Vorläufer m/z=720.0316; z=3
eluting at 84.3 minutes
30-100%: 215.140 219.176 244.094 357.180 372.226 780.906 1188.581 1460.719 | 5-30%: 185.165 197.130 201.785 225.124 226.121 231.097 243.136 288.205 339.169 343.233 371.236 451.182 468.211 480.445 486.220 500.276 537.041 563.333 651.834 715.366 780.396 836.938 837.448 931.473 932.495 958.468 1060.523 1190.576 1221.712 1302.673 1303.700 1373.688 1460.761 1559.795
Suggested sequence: ELNELVSAIEEHFFQPQK (confidence 99%)
Modifications: none
Elemental formula: C98H148N24O31
Precursor mass error: -0.6 ppm
Explained intensity: 61%
Bonds covered: 11 of 17
Neutral mass: 2157.073 Da
Assignments:
y3 +PQK	372.23
y4 +Q	500.28
y7 +HFF	931.47
y8 +E	1060.52
y10 +IE	1302.67
y10++	651.83
y11 +A	1373.69
y12 +S	1460.72
y13 +V	1559.80
y13++	780.40
y14++ +L	836.94
y16++ +NE	958.47
b2 +EL	243.14
b3 +N	357.18
b4 +E	486.22
b2-H2O	225.12
b3-H2O	339.17
b4-H2O	468.21
a2	215.14
internal QP	226.12
internal NE	244.09

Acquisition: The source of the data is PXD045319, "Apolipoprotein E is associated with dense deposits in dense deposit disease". Organism: Homo sapiens. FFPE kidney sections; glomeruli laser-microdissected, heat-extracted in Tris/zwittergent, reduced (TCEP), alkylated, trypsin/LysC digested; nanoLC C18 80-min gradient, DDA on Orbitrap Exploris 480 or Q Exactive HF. The proteins were cleaved with trypsin.